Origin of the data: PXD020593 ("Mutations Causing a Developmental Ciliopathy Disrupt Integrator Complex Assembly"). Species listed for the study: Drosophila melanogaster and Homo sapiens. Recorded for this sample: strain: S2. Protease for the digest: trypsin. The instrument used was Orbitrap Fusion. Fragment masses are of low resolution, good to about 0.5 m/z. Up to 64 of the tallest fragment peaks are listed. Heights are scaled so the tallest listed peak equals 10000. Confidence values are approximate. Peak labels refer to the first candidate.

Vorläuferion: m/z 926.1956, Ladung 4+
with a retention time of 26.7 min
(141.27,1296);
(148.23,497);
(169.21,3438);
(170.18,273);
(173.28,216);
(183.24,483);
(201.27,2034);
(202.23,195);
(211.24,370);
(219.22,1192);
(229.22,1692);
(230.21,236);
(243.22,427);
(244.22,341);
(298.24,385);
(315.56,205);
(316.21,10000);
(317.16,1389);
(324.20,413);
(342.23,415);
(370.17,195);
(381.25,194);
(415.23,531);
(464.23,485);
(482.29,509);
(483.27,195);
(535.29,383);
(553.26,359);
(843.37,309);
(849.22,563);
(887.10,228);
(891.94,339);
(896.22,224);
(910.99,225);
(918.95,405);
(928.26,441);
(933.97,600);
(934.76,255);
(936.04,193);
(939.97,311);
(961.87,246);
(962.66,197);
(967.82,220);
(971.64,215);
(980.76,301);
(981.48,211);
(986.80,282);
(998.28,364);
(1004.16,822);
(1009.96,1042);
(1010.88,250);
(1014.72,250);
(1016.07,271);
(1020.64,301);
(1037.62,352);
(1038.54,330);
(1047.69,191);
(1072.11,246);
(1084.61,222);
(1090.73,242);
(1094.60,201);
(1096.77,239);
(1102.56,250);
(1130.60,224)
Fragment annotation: 148.23 (y_1) | 201.27 (a_2) | 211.24 (b_2-18) | 219.22 (y_2) | 229.22 (b_2) | 298.24 (y_3-18) | 316.21 (y_3) | 342.23 (b_3) | 415.23 (y_4) | 482.29 (b_5-18) | 483.27 (b_5-18 iso1) | 1009.96 (b_29-18^3+) | 1084.61 (b_11-18) | 1094.60 (b_21^2+) | 1102.56 (b_11)
Interpretation: EVLGTAQSVGC(cam)TVDGKHPHDVIDELNEGSIEVPAE
Chance of being right: 0.90
Lower-ranked matches: none
Mods: carbamidomethylation on C11
Elemental formula: C156H249N43O59S
Bonds covered: 8 of 34
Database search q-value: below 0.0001
Order not fixed by the main ion series: E1-V2, G4-C11, T12-V21, I22-E31